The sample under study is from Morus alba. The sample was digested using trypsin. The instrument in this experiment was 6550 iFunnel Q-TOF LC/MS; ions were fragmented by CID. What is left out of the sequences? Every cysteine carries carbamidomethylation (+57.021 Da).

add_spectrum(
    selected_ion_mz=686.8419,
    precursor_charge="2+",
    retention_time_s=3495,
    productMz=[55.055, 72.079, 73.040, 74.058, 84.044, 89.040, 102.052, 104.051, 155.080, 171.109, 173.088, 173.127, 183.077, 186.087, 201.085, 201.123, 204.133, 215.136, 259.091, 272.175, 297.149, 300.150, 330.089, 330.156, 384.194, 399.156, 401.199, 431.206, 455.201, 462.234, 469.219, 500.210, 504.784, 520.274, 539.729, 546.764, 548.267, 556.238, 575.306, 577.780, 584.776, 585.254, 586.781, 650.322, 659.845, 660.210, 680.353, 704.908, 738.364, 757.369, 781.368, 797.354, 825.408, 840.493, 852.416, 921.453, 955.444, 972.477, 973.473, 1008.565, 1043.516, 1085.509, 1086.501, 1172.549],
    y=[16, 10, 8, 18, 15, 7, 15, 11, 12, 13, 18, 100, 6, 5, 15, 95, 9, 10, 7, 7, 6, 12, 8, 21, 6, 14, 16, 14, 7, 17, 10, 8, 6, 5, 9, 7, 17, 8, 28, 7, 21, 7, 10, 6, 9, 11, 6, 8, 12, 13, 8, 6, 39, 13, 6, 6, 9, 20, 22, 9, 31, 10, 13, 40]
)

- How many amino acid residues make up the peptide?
  The peptide has 12 residues.

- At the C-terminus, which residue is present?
  R (arginine).

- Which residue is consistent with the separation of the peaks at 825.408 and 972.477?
  Observed 147.069, residue mass 147.068, matched to phenylalanine (F).

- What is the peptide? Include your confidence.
  #1 TVEAFSYLETGR, almost certain

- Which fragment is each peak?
  173.127 = a2, 201.123 = b2, 1172.549 = y10, 825.408 = y7, 1043.516 = y9, 575.306 = y5, 973.473 = y8 M+1, 972.477 = y8, 548.267 = b5, 462.234 = y4, 401.199 = b4, 84.044 = immonium E-H2O, 201.085 = int(EA), 738.364 = y6, 586.781 = y10²⁺, 72.079 = immonium V, 955.444 = y8-NH3, 577.780 = y10-H2O²⁺, 183.077 = int(EA-H2O), 520.274 = a5

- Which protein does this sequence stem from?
  Quinone oxidoreductase-like protein (L484_020499, W9S8N9, Morus notabilis), residues 297 to 308 (shared; other genes: 1).

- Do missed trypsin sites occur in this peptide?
  Zero missed sites.

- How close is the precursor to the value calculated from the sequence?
  Calculated m/z 686.8408 implies an error of +1.6 ppm.

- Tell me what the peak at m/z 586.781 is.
  m/z 586.781, ion y10²⁺, the last 10 residues (EAFSYLETGR), charge 2+.